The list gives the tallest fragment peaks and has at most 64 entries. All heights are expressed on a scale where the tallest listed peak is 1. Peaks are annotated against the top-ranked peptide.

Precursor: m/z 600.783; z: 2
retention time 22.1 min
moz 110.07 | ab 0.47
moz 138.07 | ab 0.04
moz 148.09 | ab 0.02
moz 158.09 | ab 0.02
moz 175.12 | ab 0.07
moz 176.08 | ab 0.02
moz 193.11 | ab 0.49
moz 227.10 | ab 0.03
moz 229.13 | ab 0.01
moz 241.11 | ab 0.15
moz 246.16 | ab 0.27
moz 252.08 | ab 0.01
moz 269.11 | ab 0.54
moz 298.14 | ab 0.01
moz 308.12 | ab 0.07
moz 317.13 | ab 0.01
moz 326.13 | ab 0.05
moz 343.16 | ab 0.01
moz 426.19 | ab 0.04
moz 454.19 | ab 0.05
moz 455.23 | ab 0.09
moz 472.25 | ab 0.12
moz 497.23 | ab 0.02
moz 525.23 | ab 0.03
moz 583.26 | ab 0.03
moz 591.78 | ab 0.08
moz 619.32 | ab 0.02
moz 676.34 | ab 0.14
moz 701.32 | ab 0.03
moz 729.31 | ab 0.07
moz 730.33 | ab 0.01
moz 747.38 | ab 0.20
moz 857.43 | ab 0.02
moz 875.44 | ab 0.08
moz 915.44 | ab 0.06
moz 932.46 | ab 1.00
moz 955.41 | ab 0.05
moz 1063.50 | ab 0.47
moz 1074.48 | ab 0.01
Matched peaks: y(1) +R at 175.12, y(2) +A at 246.16, y(4) +PE at 472.25, y(5) +F at 619.32, y(6) +G at 676.34, y(7) +A at 747.38, y(8) +Q at 875.44, y(9) +G at 932.46, y(10) +M at 1063.50, b(2) +HM at 269.11, b(3) +G at 326.13, b(4) +Q at 454.19, b(5) +A at 525.23, b(7) +GF at 729.31, b(9) +PE at 955.41, y(1)-NH3 at 158.09, y(2)-NH3 at 229.13, y(4)-NH3 at 455.23, y(8)-H2O at 857.43, y(9)-NH3 at 915.44, b(3)-H2O at 308.12, a(2) at 241.11, a(4) at 426.19, a(5) at 497.23, a(7) at 701.32, precursor-H2O^2 at 591.78, PE internal at 227.10, PEA internal at 298.14, MGQ internal at 317.13, immonium H at 110.07
Interpretation: HMGQAGFPEAR (99%)
Monoisotopic mass: 1199.5506 Da; Intensity explained: 87%; From protein: G protein-coupled receptor kinase 6 (GRK6, P43250); Residues: 277-287; Species: Homo sapiens; Residues the ladder does not order: P8-E9

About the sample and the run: This sample is of Homo sapiens origin. Fragmentation type: HCD.